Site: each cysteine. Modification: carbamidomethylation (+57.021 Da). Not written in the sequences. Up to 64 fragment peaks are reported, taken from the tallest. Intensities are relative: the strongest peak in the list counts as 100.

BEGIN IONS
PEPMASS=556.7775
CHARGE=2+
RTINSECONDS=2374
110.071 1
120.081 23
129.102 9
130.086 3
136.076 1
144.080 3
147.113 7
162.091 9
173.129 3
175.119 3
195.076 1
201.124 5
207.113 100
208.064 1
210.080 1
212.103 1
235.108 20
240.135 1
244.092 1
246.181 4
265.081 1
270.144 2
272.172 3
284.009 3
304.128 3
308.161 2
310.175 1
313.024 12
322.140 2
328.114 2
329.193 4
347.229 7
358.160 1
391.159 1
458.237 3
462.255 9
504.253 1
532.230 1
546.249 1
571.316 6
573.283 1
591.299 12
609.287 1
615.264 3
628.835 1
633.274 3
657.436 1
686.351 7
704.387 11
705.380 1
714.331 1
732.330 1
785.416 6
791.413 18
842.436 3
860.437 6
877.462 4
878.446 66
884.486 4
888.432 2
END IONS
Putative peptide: SFSSLEN(+0.98)TVK
Conf.: 99%
Modified residues: deamidation on N7
Elemental formula: C48H77N11O19
Theoretical neutral mass: 1111.5397 Da
Bonds covered: 8 of 9
Observed mass: 1111.540 Da
Residues the ladder does not order: S1-F2
Assignments: 120.08: F immonium, 129.10: y1-H2O, 130.09: y1-NH3, 147.11: y1, 173.13: internal SL-CO, 201.12: internal SL, 207.11: a2, 235.11: b2, 246.18: y2, 304.13: b3-H2O, 322.14: b3, 347.23: y3, 358.16: internal LEN(+0.98), 391.16: b4-H2O, 462.26: y4, 573.28: y5-H2O, 591.30: y5, 704.39: y6, 791.41: y7, 860.44: y8-H2O, 878.45: y8

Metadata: Sampled organism(s): Homo sapiens. Fragmentation: HCD.